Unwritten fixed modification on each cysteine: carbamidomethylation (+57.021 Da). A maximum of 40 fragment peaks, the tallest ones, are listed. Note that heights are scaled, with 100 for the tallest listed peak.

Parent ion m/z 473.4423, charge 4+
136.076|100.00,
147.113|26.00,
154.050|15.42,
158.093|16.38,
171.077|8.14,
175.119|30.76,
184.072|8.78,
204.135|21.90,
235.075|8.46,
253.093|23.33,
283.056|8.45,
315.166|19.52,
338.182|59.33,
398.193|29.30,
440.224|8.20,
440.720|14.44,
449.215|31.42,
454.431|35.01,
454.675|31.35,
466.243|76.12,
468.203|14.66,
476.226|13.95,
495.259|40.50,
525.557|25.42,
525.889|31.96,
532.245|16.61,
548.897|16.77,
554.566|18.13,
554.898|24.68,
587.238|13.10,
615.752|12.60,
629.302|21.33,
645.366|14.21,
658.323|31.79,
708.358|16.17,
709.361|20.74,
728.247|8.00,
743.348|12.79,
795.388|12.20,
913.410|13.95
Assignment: NDSGDHSDHMHYYQGK (high, 99%)
Chemical formula: C78H107N25O29S
Mass error: +0.7 ppm
Explained intensity: 43%
Backbone bonds with an ion: 9 of 15
Precursor neutral mass: 1889.740 Da
Order not fixed by the main ion series: N1-D2, G4-D5, H6-D8, H9-M10, Y13-Q14
Fragment assignments:
ion	m/z
y1	147.11
y2	204.14
y4	495.26
y5	658.32
y6	795.39
y6 2+	398.19
y8 2+	532.25
y11 3+	468.20
y13 3+	525.56
y14 3+	554.57
y3-NH3	315.17
imm. Y	136.08
y13 3+ iso1	525.89
y14 3+ iso1	554.90

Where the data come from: The sample derives from Homo sapiens. Sample details: treatment: SP1 motif DNA; method: label-free; digestion: trypsin and LysC. Protein cleavage by trypsin. Note that fragmentation was by HCD.